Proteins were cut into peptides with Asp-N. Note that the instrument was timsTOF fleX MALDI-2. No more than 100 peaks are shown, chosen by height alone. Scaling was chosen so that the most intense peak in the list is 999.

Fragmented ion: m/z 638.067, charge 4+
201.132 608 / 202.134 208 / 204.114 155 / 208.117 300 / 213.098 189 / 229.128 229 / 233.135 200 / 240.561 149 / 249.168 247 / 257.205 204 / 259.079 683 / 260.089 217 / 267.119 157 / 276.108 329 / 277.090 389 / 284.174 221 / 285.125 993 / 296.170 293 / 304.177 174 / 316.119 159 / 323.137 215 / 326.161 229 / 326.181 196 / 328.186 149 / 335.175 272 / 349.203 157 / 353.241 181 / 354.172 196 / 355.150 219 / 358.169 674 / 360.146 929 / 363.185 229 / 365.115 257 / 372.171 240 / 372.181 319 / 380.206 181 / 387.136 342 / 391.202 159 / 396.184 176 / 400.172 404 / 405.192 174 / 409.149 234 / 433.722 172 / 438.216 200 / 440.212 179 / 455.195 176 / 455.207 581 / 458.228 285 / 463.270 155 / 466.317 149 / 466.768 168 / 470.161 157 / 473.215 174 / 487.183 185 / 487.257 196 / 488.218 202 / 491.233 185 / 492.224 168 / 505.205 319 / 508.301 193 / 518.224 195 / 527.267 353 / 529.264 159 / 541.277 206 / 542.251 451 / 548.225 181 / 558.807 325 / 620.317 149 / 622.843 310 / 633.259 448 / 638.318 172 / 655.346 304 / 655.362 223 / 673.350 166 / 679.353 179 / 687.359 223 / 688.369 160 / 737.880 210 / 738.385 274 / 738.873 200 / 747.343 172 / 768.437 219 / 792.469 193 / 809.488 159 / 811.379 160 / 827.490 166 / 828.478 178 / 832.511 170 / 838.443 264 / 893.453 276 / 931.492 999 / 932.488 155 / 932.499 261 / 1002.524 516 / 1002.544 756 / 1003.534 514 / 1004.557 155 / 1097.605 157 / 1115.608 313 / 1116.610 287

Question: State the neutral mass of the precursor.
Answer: The m/z less the proton mass (1.00728), all multiplied by 4, is 2548.239 Da.

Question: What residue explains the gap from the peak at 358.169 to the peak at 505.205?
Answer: A residue mass of 147.035, that of methionine (M) with oxidation, matches the observed gap of 147.036.

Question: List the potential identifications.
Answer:
1. DLEM(ox)QIESLTEELAYLKKNHE (99%)

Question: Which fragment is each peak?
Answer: 285.125: y2 | 328.186: y5++ | 358.169: b3 | 487.183: b4-H2O | 505.205: b4 | 527.267: y4 | 622.843: y10++ | 633.259: b5 | 655.346: y5 | 687.359: y11++ | 737.880: y12++ | 738.385: y12++ 13C | 768.437: y6 | 893.453: y15-H2O++ | 931.492: y7 | 932.488: y7 13C | 932.499: y7 13C | 1002.544: y8 | 1097.605: y9-H2O | 1115.608: y9 | 1116.610: y9 13C

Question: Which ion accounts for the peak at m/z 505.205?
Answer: The signal at m/z 505.205 is annotated b4: the first 4 residues (DLEM), charge 1+.